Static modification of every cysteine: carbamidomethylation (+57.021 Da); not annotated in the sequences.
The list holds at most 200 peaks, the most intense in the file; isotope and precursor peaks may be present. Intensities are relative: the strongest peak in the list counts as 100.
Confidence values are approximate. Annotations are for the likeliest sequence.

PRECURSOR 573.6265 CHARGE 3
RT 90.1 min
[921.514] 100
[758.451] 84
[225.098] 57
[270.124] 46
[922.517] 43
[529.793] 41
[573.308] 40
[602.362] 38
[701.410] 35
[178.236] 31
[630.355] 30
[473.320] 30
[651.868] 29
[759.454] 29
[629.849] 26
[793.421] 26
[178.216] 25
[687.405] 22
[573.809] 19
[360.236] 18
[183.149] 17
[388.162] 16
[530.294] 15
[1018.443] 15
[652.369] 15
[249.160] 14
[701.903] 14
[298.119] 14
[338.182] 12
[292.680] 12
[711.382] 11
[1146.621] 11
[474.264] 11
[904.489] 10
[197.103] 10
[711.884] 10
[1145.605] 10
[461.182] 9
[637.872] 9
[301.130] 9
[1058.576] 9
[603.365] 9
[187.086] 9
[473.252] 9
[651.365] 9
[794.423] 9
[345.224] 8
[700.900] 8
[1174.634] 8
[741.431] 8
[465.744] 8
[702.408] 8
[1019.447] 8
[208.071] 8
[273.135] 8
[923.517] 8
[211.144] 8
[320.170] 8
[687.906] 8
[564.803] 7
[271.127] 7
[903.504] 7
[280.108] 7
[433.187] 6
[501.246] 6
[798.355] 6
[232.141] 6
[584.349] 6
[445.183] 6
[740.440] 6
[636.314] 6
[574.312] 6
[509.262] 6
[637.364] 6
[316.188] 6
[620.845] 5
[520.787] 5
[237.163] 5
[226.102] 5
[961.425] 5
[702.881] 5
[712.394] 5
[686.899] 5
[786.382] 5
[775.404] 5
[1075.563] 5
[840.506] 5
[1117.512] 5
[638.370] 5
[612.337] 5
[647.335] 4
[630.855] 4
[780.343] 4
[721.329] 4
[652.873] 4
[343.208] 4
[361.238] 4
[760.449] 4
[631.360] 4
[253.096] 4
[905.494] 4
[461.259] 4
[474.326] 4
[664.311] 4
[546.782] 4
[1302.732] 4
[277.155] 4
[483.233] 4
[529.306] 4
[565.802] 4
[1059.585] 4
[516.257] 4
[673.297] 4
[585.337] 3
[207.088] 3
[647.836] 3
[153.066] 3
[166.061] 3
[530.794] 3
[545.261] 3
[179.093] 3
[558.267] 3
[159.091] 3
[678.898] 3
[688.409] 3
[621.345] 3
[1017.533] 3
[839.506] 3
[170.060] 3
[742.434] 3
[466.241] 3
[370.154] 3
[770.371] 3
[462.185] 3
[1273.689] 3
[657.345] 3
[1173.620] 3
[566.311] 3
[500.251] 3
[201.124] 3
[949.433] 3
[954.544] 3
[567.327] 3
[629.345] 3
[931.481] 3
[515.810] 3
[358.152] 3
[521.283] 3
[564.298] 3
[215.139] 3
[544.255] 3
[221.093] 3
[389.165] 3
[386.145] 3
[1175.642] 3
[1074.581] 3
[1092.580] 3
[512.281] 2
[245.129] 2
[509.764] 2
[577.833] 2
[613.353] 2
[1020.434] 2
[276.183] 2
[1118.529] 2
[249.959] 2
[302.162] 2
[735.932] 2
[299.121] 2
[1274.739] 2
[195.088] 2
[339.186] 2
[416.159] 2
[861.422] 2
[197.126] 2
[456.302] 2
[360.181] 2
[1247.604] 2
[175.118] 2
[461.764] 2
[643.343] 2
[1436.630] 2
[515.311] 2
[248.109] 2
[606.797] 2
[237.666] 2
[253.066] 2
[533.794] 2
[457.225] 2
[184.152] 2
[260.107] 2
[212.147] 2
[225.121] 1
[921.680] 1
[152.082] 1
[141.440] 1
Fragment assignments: 360.236: y3 +GRK, 473.320: y4 +L, 237.163: y4++, 602.362: y5 +E, 758.451: y7 +GV, 921.514: y8 +Y, 461.259: y8++, 1058.576: y9 +H, 529.793: y9++, 1145.605: y10 +S, 629.849: y11++ +L, 711.382: y12++ +Y, 298.119: b2 +[Gln->pyro-Glu]-QW, 461.182: b3 +Y, 798.355: b6 +LSH, 961.425: b7 +Y, 1018.443: b8 +G, 1117.512: b9 +V, 343.208: y3-NH3, 584.349: y5-H2O, 585.337: y5-NH3, 292.680: y5-H2O++, 740.440: y7-H2O, 741.431: y7-NH3, 903.504: y8-H2O, 904.489: y8-NH3, 520.787: y9-H2O++, 564.298: y10-H2O++, 620.845: y11-H2O++, 280.108: b2-H2O, 780.343: b6-H2O, 270.124: a2, 433.187: a3, 197.103: int(SH-CO), 201.124: int(LS), 207.088: int(SH-H2O), 221.093: int(YG), 225.098: int(SH), 249.160: int(YL-CO), 273.135: int(HY-CO), 277.155: int(YL), 301.130: int(HY), 320.170: int(LSH-H2O), 338.182: int(LSH), 358.152: int(HYG), 370.154: int(SHY-H2O), 388.162: int(SHY), 445.183: int(SHYG), 501.246: int(YLSH), 159.091: W immonium, 226.102: int(SH) isotope, 237.666: y4++ isotope, 271.127: a2 isotope, 299.121: b2 isotope, 339.186: int(LSH) isotope, 361.238: y3 isotope, 389.165: int(SHY) isotope, 461.764: y8++ isotope, 462.185: b3 isotope, 474.326: y4 isotope, 530.294: y9++ isotope, 530.794: y9++ 2nd isotope, 603.365: y5 isotope, 621.345: y11-H2O++ isotope, 630.355: y11++ isotope, 630.855: y11++ 2nd isotope, 631.360: y11++ 3rd isotope, 711.884: y12++ isotope, 742.434: y7-NH3 isotope, 759.454: y7 isotope, 905.494: y8-NH3 isotope, 922.517: y8 isotope, 923.517: y8 2nd isotope, 1019.447: b8 isotope, 1059.585: y9 isotope
Putative IDs:
  [Gln->pyro-Glu]-QWYLSHYGVELGRK: very high
Molecular formula: C81H115N21O21
Mass error: +0.0 ppm
Matched intensity: 58%
Backbone bonds with an ion: 10 of 13
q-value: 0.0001
Protein match: Small ribosomal subunit protein eS8z (RPS8A, Q93VG5)
Protein's organism: Arabidopsis thaliana
Precursor neutral mass: 1717.858 Da
Order not fixed by the main ion series: Q1-W2, G12-K14

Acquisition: Sample from Arabidopsis thaliana. Co-immunoprecipitation of epitope-tagged ASF1 from young inflorescences; urea digestion with Lys-C and trypsin; C18 desalting; 140 min nano-LC gradient on an in-house ReproSil C18 column; Orbitrap Fusion/Lumos MS/MS. Experimental condition: strain: Col-0; method: IP-MS, 140 min gradient, Orbitrap. Proteins were subjected to digestion with trypsin. Fragmentation | HCD.